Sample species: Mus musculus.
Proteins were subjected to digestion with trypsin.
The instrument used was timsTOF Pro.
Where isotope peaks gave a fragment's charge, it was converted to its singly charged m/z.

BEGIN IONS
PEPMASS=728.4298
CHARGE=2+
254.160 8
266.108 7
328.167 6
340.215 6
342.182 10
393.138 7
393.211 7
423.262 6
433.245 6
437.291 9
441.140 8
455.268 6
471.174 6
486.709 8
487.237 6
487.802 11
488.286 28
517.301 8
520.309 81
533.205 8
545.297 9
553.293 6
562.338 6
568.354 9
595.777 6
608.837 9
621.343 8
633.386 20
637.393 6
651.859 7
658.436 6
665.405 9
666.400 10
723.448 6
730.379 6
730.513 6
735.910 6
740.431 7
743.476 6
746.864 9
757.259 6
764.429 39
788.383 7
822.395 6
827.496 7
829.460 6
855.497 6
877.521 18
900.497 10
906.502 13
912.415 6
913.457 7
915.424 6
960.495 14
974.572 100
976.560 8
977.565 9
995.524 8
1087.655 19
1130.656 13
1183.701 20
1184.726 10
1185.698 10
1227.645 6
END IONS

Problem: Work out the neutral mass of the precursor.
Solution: Neutral mass: 1454.845 Da; formula: (m/z − 1.00728) × 2.

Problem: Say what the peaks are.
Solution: {"342.182": "PIM internal", "423.262": "y3", "455.268": "LPIM internal", "520.309": "y4", "633.386": "y5", "665.405": "PLPIML internal", "764.429": "y6", "877.521": "y7", "974.572": "y8", "1087.655": "y9", "1184.726": "y10"}

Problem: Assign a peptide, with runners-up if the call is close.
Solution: LSAPLPIMLPLYK
Reliability: 0.99
Runners-up: none found

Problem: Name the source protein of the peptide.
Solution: Glycerol-3-phosphate dehydrogenase, mitochondrial (Gpd2, Q64521), residues 154 to 166.

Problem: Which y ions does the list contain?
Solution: y3, y4, y5, y6, y7, y8, y9 and y10.